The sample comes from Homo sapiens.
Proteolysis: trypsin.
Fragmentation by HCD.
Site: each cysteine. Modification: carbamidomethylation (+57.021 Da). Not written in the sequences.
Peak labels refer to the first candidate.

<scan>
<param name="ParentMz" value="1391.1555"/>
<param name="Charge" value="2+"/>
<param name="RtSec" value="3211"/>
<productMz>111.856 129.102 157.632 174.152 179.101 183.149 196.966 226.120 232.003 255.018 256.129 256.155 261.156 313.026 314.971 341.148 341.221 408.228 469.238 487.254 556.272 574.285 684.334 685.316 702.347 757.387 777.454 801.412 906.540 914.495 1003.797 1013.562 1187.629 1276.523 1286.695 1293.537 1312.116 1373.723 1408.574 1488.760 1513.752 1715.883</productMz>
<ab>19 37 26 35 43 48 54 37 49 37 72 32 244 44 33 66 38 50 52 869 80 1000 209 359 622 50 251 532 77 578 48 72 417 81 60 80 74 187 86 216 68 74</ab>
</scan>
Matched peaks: 261.156 (y(2)), 487.254 (y(4)), 574.285 (y(5)), 702.347 (y(6)), 801.412 (y(7)), 914.495 (y(8)), 1013.562 (y(9)), 1187.629 (y(11)), 1286.695 (y(12)), 1373.723 (y(13)), 1488.760 (y(14)), 1715.883 (y(16)), 1312.116 (y(24)++), 256.129 (b(3)), 1293.537 (b(12)), 1408.574 (b(13)), 129.102 (y(1)-H2O), 469.238 (y(4)-H2O), 556.272 (y(5)-H2O), 684.334 (y(6)-H2O), 685.316 (y(6)-NH3), 408.228 (b(5)-H2O), 1276.523 (b(12)-NH3), 341.148 (int PEN), 341.221 (int LVQ)
Candidate: TGPLGCSN[Deamidated]YDNLDSVSSVLVQSPENK - 98%
PTMs: deamidation on N8 | Intensity explained: 87% | Cleavages seen: 14 of 25